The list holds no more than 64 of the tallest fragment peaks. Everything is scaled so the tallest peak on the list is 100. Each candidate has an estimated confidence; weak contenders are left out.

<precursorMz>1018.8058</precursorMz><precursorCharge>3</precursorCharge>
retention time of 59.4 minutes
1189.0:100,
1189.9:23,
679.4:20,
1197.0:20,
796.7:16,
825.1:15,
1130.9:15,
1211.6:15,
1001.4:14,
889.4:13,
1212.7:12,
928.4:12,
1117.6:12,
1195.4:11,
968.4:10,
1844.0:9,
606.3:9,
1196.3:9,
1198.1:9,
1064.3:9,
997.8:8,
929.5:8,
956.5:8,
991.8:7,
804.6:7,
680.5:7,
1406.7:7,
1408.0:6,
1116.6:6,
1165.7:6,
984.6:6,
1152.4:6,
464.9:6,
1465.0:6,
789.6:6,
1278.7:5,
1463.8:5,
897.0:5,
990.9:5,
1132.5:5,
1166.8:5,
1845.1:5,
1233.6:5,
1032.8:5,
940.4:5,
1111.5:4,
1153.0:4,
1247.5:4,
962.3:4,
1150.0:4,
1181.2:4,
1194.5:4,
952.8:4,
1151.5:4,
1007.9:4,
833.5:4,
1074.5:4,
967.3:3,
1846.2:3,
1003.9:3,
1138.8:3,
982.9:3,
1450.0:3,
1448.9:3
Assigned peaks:
* 928.4 = y10
* 1211.6 = y13
* 606.3 = y13^2
* 796.7 = y17^2
* 825.1 = y18^2
* 1111.5 = y23^2
* 1189.0 = y25^2
* 679.4 = b8
* 833.5 = b10
* 1074.5 = b12
* 1278.7 = b14
* 1406.7 = b15
* 1463.8 = b16
* 1844.0 = b20
* 1064.3 = b23^2
* 1194.5 = y13-NH3
* 680.5 = b8 iso1
* 929.5 = y10 iso1
* 1212.7 = y13 iso1
* 1465.0 = b16 iso1
* 1845.1 = b20 iso1
Likeliest peptide: GLP[Oxidation]GPP[Oxidation]GAPGP[Oxidation]QGFQGPPGEPGEPGGSGP[Oxidation]MGPR - very low or GLPGP[Oxidation]P[Oxidation]GAPGP[Oxidation]QGFQGPPGEPGEP[Oxidation]GGSGPMGPR - very low
Measured neutral mass: 3053.396 Da

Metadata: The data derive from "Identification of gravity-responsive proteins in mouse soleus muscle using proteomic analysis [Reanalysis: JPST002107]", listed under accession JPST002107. The sample comes from Mus musculus. Sample conditions: strain: C57BL/6J; material: soleus muscle; treatment: hypergravity. Peptides were generated by digestion with trypsin. What were the spectra measured on? LTQ Orbitrap Elite. The fragment scans are low resolution (about ±0.5 m/z).